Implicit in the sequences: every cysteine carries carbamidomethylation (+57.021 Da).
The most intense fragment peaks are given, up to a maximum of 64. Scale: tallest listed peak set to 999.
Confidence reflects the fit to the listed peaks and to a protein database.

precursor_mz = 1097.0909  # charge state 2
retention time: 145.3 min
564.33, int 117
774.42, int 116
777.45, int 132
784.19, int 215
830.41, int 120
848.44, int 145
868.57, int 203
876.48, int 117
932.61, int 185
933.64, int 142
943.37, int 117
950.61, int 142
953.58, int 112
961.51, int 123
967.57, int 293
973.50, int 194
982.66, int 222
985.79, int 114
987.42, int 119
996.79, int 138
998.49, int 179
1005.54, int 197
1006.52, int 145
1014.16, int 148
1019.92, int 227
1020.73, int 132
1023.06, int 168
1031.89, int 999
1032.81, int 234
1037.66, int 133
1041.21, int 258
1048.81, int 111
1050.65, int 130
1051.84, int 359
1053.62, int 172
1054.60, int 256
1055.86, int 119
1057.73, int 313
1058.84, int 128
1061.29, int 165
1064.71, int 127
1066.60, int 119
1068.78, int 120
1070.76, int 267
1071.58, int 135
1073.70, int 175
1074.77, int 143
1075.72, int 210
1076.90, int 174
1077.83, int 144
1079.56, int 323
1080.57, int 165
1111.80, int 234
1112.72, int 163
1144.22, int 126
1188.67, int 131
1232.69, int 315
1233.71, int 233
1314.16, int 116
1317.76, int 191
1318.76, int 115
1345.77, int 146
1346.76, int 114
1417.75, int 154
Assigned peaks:
y6: 777.45
y7 +V: 876.48
y8 +E: 1005.54
y10 +KV: 1232.69
y11 +I: 1345.77
b7: 848.44
b8 +I: 961.51
b10 +KV: 1188.67
b11 +E: 1317.76
b17++: 1031.89
b7-H2O: 830.41
b8-H2O: 943.37
y8 isotope: 1006.52
y10 isotope: 1233.71
b11 isotope: 1318.76
y11 isotope: 1346.76
Candidate: TELDFELIKVEVKEMEKL
Estimated confidence: highly likely
Also possible: none close
Theoretical neutral mass: 2192.1650 Da
Bonds covered: 6 of 17
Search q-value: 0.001
Protein: Olfactomedin-4 (OLFM4, Q6UX06)
Residues: 152-169
Observed mass: 2192.167 Da

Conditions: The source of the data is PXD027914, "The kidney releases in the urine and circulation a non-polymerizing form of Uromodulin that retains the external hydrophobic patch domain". Sample species: Homo sapiens. Sample conditions: method: Orbitrap Fusion Lumos, chymotrypsin digest, CID. Peptides were produced with chymotrypsin as the protease. Fragmentation was done with CID. Fragment tolerance: 0.5 m/z.